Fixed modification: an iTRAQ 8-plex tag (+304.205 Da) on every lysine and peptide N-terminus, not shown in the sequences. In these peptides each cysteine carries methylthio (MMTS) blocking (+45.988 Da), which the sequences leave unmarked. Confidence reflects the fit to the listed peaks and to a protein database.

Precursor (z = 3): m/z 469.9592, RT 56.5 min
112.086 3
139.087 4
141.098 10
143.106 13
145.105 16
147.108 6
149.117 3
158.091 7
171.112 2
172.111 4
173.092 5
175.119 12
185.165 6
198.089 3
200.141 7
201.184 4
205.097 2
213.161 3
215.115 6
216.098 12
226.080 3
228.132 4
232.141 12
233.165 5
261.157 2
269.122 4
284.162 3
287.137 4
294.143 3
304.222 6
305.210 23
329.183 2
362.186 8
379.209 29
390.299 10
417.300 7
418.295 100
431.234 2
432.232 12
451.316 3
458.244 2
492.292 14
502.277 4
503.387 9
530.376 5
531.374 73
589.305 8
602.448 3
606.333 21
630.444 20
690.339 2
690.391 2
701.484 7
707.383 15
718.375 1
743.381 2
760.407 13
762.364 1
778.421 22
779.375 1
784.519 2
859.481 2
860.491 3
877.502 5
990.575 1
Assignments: 175.119 y1 +R | 232.141 y2 +G | 379.209 y3 +F | 492.292 y4 +L | 606.333 y5 +N | 707.383 y6 +T | 778.421 y7 +A | 990.575 y9 +LV | 418.295 b1 +I | 531.374 b2 +L | 630.444 b3 +V | 701.484 b4 +A | 158.091 y1-NH3 | 215.115 y2-NH3 | 362.186 y3-NH3 | 589.305 y5-NH3 | 760.407 y7-H2O | 859.481 y8-H2O | 784.519 b5-H2O | 390.299 a1 | 503.387 a2 | 602.448 a3 | 171.112 VA internal | 173.092 AT internal | 185.165 LV-CO internal | 205.097 FG internal | 213.161 LV internal | 216.098 TN internal | 228.132 NL internal | 233.165 LF-CO internal | 261.157 LF internal | 269.122 ATN-H2O internal | 287.137 ATN internal | 329.183 TNL internal | 112.086 R-NH3 immonium | 305.210 cleaved tag
Peptide matches:
1. ILVATNLFGR - 99%
Chemical formula: C58[13C]7H110N17[15N]O16 | Theoretical neutral mass: 1406.8552 Da | Mass error: +0.4 ppm | Matched intensity: 78% | Backbone bonds with an ion: 9 of 9 | Neutral mass: 1406.856 Da | Residues whose order the peaks leave open: none

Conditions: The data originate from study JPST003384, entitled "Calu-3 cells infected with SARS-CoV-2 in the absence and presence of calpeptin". The sample originates from Homo sapiens. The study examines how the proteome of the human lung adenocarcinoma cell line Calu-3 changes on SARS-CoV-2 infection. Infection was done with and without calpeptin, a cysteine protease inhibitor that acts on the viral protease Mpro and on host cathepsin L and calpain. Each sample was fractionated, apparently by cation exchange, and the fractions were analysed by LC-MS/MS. Conditions of this sample: strain: Calu-3; material: cells. Digestion of the proteins employed trypsin. MS used: TripleTOF 5600.